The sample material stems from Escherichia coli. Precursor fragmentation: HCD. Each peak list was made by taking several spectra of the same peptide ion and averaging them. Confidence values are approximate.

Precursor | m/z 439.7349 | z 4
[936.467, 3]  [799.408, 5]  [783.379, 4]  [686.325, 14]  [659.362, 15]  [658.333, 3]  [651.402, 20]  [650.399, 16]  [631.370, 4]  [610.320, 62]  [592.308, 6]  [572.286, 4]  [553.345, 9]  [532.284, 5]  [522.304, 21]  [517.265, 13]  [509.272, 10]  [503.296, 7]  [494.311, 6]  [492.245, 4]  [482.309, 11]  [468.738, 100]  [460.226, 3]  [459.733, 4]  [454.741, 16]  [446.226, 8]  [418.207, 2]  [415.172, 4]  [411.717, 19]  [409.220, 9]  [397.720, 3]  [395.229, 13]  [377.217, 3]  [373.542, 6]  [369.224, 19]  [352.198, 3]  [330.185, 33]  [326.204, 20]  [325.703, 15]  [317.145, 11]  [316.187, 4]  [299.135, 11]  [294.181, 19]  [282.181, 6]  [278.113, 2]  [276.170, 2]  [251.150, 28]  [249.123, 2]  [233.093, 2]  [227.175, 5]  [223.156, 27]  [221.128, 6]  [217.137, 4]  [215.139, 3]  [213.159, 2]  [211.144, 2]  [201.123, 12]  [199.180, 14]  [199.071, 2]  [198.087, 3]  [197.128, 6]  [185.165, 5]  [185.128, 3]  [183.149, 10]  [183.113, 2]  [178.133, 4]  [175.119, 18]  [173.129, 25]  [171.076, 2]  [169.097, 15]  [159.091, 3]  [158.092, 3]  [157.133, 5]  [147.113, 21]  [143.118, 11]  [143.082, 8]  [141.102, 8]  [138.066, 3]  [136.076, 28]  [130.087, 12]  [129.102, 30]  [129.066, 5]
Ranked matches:
1. HITGLHYNPITNTFK, probability 0.99
Modifications: none; Monoisotopic mass: 1754.9104 Da; Bond coverage: 13 of 14; From protein: Ubiquinone biosynthesis O-methyltransferase (ubiG, P17993); Location: 210-224
Fragment ions:
147.113 y1+
294.181 y2+
395.229 y3+
509.272 y4+
610.320 y5+
251.150 b2+
352.198 b3+
409.220 b4+
522.304 b5+
659.362 b6+
330.185 b6++
411.717 b7++
936.467 b8+
468.738 b8++
517.265 b9++
129.102 y1-H2O+
130.087 y1-NH3+
276.170 y2-H2O+
377.217 y3-H2O+
492.245 y4-NH3+
592.308 y5-H2O+
459.733 b8-H2O++
460.226 b8-NH3++
223.156 a2+
494.311 a5+
631.370 a6+
183.149 internal PI-CO
197.128 internal IT-H2O
211.144 internal PI
215.139 internal IT
221.128 internal TF-CO
249.123 internal TF
278.113 internal YN
299.135 internal TNT-H2O
317.145 internal TNT
415.172 internal HYN
136.076 Y immonium